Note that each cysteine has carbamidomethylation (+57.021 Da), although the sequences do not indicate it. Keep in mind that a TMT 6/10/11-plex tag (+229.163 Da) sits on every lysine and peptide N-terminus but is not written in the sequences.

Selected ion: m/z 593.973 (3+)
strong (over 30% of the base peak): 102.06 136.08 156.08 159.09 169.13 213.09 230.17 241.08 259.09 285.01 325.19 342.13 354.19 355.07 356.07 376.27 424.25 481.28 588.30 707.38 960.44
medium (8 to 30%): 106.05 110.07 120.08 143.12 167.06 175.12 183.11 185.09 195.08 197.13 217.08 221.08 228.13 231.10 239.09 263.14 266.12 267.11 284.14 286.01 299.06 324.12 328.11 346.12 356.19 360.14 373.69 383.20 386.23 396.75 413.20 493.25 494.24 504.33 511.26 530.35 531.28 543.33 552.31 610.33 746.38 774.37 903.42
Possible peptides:
1. WDGWEGLPVQVQH	confident
Modifications: only the fixed ones | Formula: C80[13C]4H119N20[15N]O22 | Monoisotopic mass: 1778.8943 Da | Backbone bonds with an ion: 11 of 12 | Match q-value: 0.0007 | Peptide ends: one end was not made by the enzyme
Peak identities: 102.06 imm. E, 110.07 imm. H, 156.08 y1, 159.09 imm. W, 230.17 intact tag, 266.12 y2-H2O, 267.11 y2-NH3, 284.14 y2, 325.19 internal-PVQ, 354.19 y6²⁺, 356.19 internal-QVQ, 383.20 y3, 424.25 internal-PVQV, 493.25 y4-H2O, 494.24 y4-NH3, 511.26 y4, 531.28 b2, 552.31 internal-PVQVQ, 588.30 b3, 610.33 y5, 707.38 y6, 746.38 a4, 774.37 b4, 903.42 b5, 960.44 b6

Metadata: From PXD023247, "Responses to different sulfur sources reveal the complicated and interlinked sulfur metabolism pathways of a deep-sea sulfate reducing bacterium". The sample was taken from Oceanidesulfovibrio marinus. Sample conditions: run type: fraction series; strain: CS1; material: cells. The proteins were cleaved with trypsin. Spectra were acquired by HCD fragmentation; the instrument was Q Exactive Plus.